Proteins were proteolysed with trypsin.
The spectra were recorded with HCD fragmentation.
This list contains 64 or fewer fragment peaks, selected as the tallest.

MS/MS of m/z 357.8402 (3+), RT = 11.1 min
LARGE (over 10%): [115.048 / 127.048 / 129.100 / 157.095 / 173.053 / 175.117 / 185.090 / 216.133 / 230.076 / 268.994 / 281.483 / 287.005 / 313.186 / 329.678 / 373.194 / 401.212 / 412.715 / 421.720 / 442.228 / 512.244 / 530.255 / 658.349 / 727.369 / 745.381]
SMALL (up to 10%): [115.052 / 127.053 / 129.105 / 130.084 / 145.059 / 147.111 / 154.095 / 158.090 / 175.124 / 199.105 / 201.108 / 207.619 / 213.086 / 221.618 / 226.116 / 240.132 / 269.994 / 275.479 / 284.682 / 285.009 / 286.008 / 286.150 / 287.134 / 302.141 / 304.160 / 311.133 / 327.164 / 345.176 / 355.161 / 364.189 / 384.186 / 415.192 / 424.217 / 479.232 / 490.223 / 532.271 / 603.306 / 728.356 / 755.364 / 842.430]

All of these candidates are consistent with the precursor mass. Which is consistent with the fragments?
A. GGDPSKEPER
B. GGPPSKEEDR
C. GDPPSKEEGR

Answer: A

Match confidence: 99%
Fragment ions: 175.117 is y(1), 304.160 is y(2), 401.212 is y(3), 201.108 is y(3)(2+), 530.255 is y(4), 658.349 is y(5), 329.678 is y(5)(2+), 745.381 is y(6), 373.194 is y(6)(2+), 842.430 is y(7), 421.720 is y(7)(2+), 281.483 is y(7)(3+), 479.232 is y(8)(2+), 230.076 is b(3), 158.090 is y(1)-NH3, 286.150 is y(2)-H2O, 287.134 is y(2)-NH3, 384.186 is y(3)-NH3, 512.244 is y(4)-H2O, 727.369 is y(6)-H2O, 728.356 is y(6)-NH3, 364.189 is y(6)-H2O(2+), 412.715 is y(7)-H2O(2+), 145.059 is internal GD-CO, 157.095 is internal PS-CO, 173.053 is internal GD, 185.090 is internal PS, 213.086 is internal DP, 216.133 is internal SK, 313.186 is internal PSK, 327.164 is internal SKE-H2O, 345.176 is internal SKE, 442.228 is internal PSKE